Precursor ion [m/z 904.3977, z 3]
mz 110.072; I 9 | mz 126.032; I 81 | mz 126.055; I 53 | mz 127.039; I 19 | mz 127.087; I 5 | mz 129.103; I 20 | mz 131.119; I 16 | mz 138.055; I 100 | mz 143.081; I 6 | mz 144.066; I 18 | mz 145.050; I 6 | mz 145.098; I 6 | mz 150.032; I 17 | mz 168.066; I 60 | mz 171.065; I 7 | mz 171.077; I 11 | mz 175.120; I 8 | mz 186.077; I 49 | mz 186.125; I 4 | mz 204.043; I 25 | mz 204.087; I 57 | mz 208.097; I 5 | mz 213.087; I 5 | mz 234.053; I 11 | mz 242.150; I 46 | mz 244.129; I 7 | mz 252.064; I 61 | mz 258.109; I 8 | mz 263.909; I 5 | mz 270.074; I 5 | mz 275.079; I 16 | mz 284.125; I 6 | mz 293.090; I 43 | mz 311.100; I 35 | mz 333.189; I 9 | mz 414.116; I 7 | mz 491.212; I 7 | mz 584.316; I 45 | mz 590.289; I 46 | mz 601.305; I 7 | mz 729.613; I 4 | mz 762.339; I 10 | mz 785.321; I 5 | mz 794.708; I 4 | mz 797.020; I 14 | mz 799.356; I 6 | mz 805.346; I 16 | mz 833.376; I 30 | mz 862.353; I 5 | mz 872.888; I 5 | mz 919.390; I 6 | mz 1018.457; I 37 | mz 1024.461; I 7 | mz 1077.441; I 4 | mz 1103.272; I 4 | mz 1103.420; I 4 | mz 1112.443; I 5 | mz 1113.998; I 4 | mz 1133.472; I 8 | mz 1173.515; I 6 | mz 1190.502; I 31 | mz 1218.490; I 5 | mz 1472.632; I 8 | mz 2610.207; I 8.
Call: IQWTGSNSHNNGGPAGDGQAGDAGEGTR [0.90]
Modified residues: none
Theoretical neutral mass: 2710.1716 Da
Cleavages seen: 11 of 27
Termini: one end was not made by the enzyme
Residues the ladder does not order: I1-Q2, W3-S8, H9-N11, G12-A15, G18-Q19, G21-D22, A23-E25, G26-T27
Ions assigned: 110.07 -> immonium H, 175.12 -> y1, 242.15 -> b2, 258.11 -> internal AGE, 333.19 -> y3, 590.29 -> y6, 762.34 -> y8, 785.32 -> y18-NH3(2+), 833.38 -> y9, 919.39 -> y20(2+), 1018.46 -> y11, 1133.47 -> y12, 1190.50 -> y13, 1472.63 -> y17

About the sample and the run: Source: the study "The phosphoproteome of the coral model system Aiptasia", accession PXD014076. Derived from Exaiptasia diaphana. The sample: material: whole anemones; extract: TiO2 phosphopeptide enrichment after high pH fractionation. The peptides come from proteins digested with trypsin. The software merged each recognised isotope cluster into one peak at charge 1.